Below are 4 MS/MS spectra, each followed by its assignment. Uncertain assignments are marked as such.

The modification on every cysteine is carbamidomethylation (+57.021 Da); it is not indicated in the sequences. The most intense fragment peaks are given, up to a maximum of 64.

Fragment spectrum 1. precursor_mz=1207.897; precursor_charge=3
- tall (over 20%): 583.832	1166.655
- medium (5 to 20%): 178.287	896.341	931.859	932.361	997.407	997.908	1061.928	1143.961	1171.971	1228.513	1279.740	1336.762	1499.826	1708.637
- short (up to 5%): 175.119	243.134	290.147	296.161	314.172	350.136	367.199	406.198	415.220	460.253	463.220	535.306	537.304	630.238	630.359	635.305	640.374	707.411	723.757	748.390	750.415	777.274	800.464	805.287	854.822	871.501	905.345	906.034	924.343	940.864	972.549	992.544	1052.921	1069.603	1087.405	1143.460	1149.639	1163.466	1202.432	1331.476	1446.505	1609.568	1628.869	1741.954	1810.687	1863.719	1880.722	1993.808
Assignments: 175.12 = y1 +R, 290.15 = y2 +D, 460.25 = y4 +GI, 630.36 = y6 +GI, 800.46 = y8 +GL, 871.50 = y9 +A, 972.55 = y10 +T, 1069.60 = y11 +P, 535.31 = y11++, 1166.66 = y12 +P, 583.83 = y12++, 1279.74 = y13 +L, 640.37 = y13++, 1336.76 = y14 +G, 1499.83 = y15 +Y, 750.42 = y15++, 1628.87 = y16 +E, 1741.95 = y17 +L, 630.24 = b7, 777.27 = b8 +M[Oxidation], 924.34 = b9 +F, 1087.41 = b10 +Y, 1202.43 = b11 +D, 1331.48 = b12 +E, 1446.51 = b13 +D, 1609.57 = b14 +Y, 1708.64 = b15 +V, 1880.72 = b17 +TA, 1993.81 = b18 +L, 1149.64 = y12-NH3, 243.13 = LE internal, 296.16 = PPT internal, 314.17 = ALE internal, 350.14 = EYG internal, 367.20 = PPTA internal, 406.20 = LEY internal, 415.22 = TALE internal, 463.22 = LEYG internal, 537.30 = PPTAGL internal
Proposed sequence: AAGDDEAM[Oxidation]FYDEDYVTALEYGLPPTAGLGIGIDR (very high, 99%)
Chemical formula: C160H237N37O57S

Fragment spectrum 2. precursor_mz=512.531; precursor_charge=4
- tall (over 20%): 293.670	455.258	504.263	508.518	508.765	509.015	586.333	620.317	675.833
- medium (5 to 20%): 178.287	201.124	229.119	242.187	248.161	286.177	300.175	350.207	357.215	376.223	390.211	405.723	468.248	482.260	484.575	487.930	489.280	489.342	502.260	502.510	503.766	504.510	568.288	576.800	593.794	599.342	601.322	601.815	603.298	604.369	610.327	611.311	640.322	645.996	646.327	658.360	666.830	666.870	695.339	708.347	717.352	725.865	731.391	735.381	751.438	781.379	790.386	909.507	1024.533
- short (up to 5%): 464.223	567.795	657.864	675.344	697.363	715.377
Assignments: 390.21 = y3 +QSR, 489.28 = y4 +V, 586.33 = y5 +P, 293.67 = y5++, 715.38 = y6 +E, 735.38 = b6, 610.33 = b10++, 666.87 = b11++ +I, 731.39 = b12++ +E, 487.93 = b12+++, 697.36 = y6-H2O, 601.32 = b10-H2O++, 601.82 = b10-NH3++, 657.86 = b11-H2O++, 658.36 = b11-NH3++
Proposed sequence: QVQHELKLENIEPVQSR (high, 90%)
Chemical formula: C88H147N27O29

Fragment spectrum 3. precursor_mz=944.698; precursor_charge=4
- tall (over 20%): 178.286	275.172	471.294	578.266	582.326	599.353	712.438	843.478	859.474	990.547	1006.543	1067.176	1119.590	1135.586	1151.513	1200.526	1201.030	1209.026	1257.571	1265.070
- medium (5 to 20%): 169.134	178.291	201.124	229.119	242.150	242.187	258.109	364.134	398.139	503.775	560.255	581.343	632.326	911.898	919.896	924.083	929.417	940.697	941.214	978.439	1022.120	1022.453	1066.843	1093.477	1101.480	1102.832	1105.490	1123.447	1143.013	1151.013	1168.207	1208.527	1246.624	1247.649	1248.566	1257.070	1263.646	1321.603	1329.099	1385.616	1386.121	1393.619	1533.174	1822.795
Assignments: 275.17 = y3 +GAK, 471.29 = y5 +PV, 599.35 = y6 +Q, 712.44 = y7 +I, 859.47 = y8 +M[Oxidation], 1006.54 = y9 +F, 503.78 = y9++, 1135.59 = y10 +E, 1263.65 = y11 +Q, 632.33 = y11++, 1066.84 = y29+++, 578.27 = b5, 1093.48 = b20++, 1143.01 = b21++ +V, 1200.53 = b22++ +D, 1257.07 = b23++ +I, 1385.62 = b25++ +QE, 201.12 = y2-NH3, 582.33 = y6-NH3, 1246.62 = y11-NH3, 364.13 = b3-H2O, 560.26 = b5-H2O, 1248.57 = b23-NH3++, 229.12 = DI internal, 242.15 = IQ internal, 258.11 = QE internal, 1067.18 = y29+++ M+1, 1201.03 = b22++ M+1, 1257.57 = b23++ M+1, 1386.12 = b25++ M+1
Proposed sequence: YSMPVPMMNIINGGEHADNNVDIQEFM[Oxidation]IQPVGAK (low, 55%); alternatively YSMPVPMM[Oxidation]NIINGGEHADNNVDIQEFMIQPVGAK (very low, 15%); alternatively YSMPVPM[Oxidation]MNIINGGEHADNNVDIQEFMIQPVGAK (very low, 15%)
The site of the modification is ambiguous.

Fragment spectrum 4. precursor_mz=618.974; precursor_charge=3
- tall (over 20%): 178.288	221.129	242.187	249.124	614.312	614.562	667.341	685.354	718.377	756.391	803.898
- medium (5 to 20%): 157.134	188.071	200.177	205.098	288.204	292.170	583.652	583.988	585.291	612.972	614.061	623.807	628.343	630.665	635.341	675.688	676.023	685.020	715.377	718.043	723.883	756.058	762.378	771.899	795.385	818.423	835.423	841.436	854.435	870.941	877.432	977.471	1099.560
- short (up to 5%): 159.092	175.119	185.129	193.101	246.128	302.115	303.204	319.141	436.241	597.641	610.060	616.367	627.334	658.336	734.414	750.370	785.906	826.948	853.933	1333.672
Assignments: 303.20 = y3 +GVK, 436.24 = y9++, 1099.56 = y13, 1333.67 = y15 +PH, 667.34 = y15++, 723.88 = y16++ +I, 803.90 = y17++ +C, 877.43 = y18++ +F, 585.29 = y18+++, 249.12 = b2 +TF, 635.34 = y15-CH4SO++, 771.90 = y17-CH4SO++, 795.39 = y17-NH3++, 221.13 = a2, 597.64 = p-CH4SO+++, 612.97 = p-H2O+++
Proposed sequence: TFCIPHGGGGPGM[Oxidation]GPIGVK (high, 90%)
Chemical formula: C81H127N23O23S2

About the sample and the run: Origin (species): Escherichia coli. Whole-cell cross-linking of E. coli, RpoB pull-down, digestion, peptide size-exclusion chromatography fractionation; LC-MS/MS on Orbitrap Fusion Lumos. Proteins were proteolysed with trypsin. Data were collected with HCD fragmentation on Orbitrap Fusion Lumos.